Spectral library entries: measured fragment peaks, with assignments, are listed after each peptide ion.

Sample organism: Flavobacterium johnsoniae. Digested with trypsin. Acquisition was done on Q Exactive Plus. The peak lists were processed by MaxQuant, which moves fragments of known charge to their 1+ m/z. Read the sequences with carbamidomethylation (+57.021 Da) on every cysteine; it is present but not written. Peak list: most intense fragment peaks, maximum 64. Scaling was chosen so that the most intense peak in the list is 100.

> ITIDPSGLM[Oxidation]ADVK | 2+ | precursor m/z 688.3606
mz 129.102 | ab 2.5 | assignment y1-18
mz 136.076 | ab 1.3
mz 142.122 | ab 5.7
mz 147.113 | ab 2.9 | assignment y1
mz 159.091 | ab 1.2
mz 169.133 | ab 1.9
mz 185.092 | ab 2.5 | assignment internal PS
mz 187.144 | ab 31.7 | assignment a2
mz 197.128 | ab 11.8 | assignment b2-18
mz 201.123 | ab 2.5 | assignment internal ID-28
mz 215.139 | ab 37.5 | assignment b2
mz 229.117 | ab 3.9 | assignment internal ID
mz 246.181 | ab 7.4 | assignment y2
mz 299.171 | ab 2.0
mz 310.212 | ab 8.3 | assignment b3-18
mz 330.164 | ab 15.2 | assignment internal TID
mz 361.207 | ab 1.0 | assignment y3
mz 425.241 | ab 1.0 | assignment b4-18
mz 432.244 | ab 1.5 | assignment y4
mz 435.240 | ab 1.8
mz 443.249 | ab 8.2 | assignment b4
mz 470.225 | ab 1.1
mz 515.281 | ab 1.1 | assignment y5-64
mz 573.267 | ab 1.6 | assignment internal PSGLM[Oxidation]A
mz 579.280 | ab 3.8 | assignment y5
mz 624.298 | ab 2.0
mz 685.389 | ab 2.1 | assignment y7-64
mz 723.362 | ab 1.4
mz 749.385 | ab 6.9 | assignment y7
mz 772.422 | ab 2.8 | assignment y8-64
mz 787.365 | ab 4.1
mz 803.326 | ab 1.7
mz 836.416 | ab 8.9 | assignment y8
mz 869.471 | ab 32.2 | assignment y9-64
mz 901.432 | ab 1.4
mz 902.387 | ab 2.0
mz 915.453 | ab 2.3 | assignment y9-18
mz 933.469 | ab 100.0 | assignment y9
mz 965.433 | ab 2.1
mz 984.497 | ab 9.7 | assignment y10-64
mz 1048.495 | ab 27.3 | assignment y10
mz 1097.585 | ab 5.0 | assignment y11-64
mz 1098.571 | ab 1.7
mz 1161.578 | ab 10.4 | assignment y11
mz 1262.621 | ab 2.7 | assignment y12
Confidence in the match: near certain, 99%

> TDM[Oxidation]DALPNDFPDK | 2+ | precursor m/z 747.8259
mz 114.878 | ab 8.5
mz 129.102 | ab 28.3 | assignment y1-18
mz 136.075 | ab 17.1
mz 138.091 | ab 16.5
mz 147.113 | ab 9.5 | assignment y1
mz 150.395 | ab 8.2
mz 180.574 | ab 7.9
mz 187.144 | ab 45.2
mz 215.140 | ab 16.3
mz 263.069 | ab 14.0 | assignment internal DM[Oxidation]
mz 273.871 | ab 8.0
mz 329.761 | ab 8.6
mz 359.191 | ab 19.7 | assignment y3
mz 364.117 | ab 10.5 | assignment b3
mz 506.262 | ab 18.3 | assignment y4
mz 550.181 | ab 14.2 | assignment b5
mz 802.457 | ab 12.6
mz 832.380 | ab 100.0 | assignment y7
mz 834.422 | ab 43.6
mz 945.458 | ab 15.6 | assignment y8
Confidence in the match: near certain, 99%

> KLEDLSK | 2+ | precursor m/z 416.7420
mz 60.045 | ab 5.0 | assignment imm S
mz 70.066 | ab 5.3
mz 70.448 | ab 2.6
mz 70.452 | ab 2.3
mz 71.086 | ab 4.3
mz 72.081 | ab 4.8
mz 73.048 | ab 19.9
mz 74.061 | ab 4.9
mz 84.081 | ab 100.0 | assignment imm K-17
mz 85.065 | ab 2.9
mz 86.097 | ab 22.8 | assignment imm L/I
mz 87.056 | ab 2.1
mz 88.040 | ab 10.4 | assignment imm D
mz 91.058 | ab 45.2
mz 92.057 | ab 3.1
mz 93.055 | ab 3.7
mz 101.071 | ab 5.7
mz 101.108 | ab 5.3 | assignment a1
mz 110.072 | ab 1.8
mz 112.076 | ab 3.5
mz 120.081 | ab 3.3
mz 129.102 | ab 71.6 | assignment y1-18
mz 130.086 | ab 11.8 | assignment y1-17
mz 136.075 | ab 16.6
mz 142.342 | ab 1.8
mz 147.113 | ab 24.0 | assignment y1
mz 149.023 | ab 3.2
mz 157.097 | ab 1.8
mz 183.112 | ab 1.8
mz 197.165 | ab 7.6
mz 198.087 | ab 3.9
mz 201.123 | ab 41.3
mz 216.134 | ab 6.2 | assignment y2-18
mz 229.118 | ab 4.0
mz 234.144 | ab 15.0 | assignment y2
mz 245.077 | ab 3.8
mz 247.966 | ab 1.8
mz 294.180 | ab 3.4
mz 304.144 | ab 1.8
mz 312.131 | ab 3.2
mz 333.188 | ab 4.6
mz 336.144 | ab 3.6
mz 344.193 | ab 3.4
mz 344.976 | ab 20.5
mz 345.974 | ab 91.1
mz 347.229 | ab 11.2 | assignment y3
mz 358.162 | ab 10.4 | assignment internal LED
mz 391.195 | ab 3.2
mz 401.005 | ab 1.8
mz 459.202 | ab 2.1
mz 462.256 | ab 6.8 | assignment y4
mz 469.230 | ab 5.4 | assignment b4-17
mz 471.244 | ab 1.9 | assignment internal LEDL
mz 486.260 | ab 3.3 | assignment b4
mz 547.323 | ab 2.0
mz 571.248 | ab 2.1
mz 573.289 | ab 3.2 | assignment y5-18
mz 591.297 | ab 17.3 | assignment y5
mz 604.339 | ab 4.5
mz 671.279 | ab 2.1
mz 687.363 | ab 2.2 | assignment y6-17
mz 704.383 | ab 37.7 | assignment y6
mz 815.447 | ab 42.3
mz 832.475 | ab 34.1 | assignment precursor
Confidence in the match: very likely, 95%